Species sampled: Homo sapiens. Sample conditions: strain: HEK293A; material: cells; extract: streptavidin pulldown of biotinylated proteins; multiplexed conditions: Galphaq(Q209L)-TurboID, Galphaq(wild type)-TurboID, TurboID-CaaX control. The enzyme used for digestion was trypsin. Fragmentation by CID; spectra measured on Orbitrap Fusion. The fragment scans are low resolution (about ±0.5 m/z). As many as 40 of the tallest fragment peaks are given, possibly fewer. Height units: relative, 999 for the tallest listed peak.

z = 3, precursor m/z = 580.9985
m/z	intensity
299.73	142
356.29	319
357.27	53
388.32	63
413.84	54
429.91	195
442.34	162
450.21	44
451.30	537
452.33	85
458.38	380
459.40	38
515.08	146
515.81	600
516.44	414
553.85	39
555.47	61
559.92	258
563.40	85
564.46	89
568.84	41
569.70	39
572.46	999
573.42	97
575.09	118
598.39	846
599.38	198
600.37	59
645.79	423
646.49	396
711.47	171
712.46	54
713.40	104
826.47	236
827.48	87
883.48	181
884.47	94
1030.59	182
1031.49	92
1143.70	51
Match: (tmtpro)-YSSAIGFLM(ox)K(tmtpro)
Match probability: 99%
PTMs: a TMTpro tag on the N-terminus, oxidation on M9 and a TMTpro tag on K10; Error: -2.3 ppm; Bonds covered: 7 of 9; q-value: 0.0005; Protein: Cell surface hyaluronidase CEMIP2 (CEMIP2, Q9UHN6); Protein positions: 895-904; Species: Homo sapiens; Measured neutral mass: 1739.974 Da; Stretches of unproven order: Y1-S2, S3-A4
Peak identities: 299.73 = y2++ | 356.29 = y3++ | 413.84 = b5++ | 429.91 = y4++ | 442.34 = b6++ | 451.30 = y1 | 452.33 = y1 iso1 | 458.38 = y5++ | 515.08 = y6++ | 515.81 = b7++ | 555.47 = b2 | 563.40 = b8-H2O++ | 572.46 = b8++ | 575.09 = parent-H2O+++ | 598.39 = y2 | 599.38 = y2 iso1 | 645.79 = b9++ | 711.47 = y3 | 712.46 = y3 iso1 | 713.40 = b4 | 826.47 = b5 | 827.48 = b5 iso1 | 883.48 = b6 | 884.47 = b6 iso1 | 1030.59 = b7 | 1031.49 = b7 iso1 | 1143.70 = b8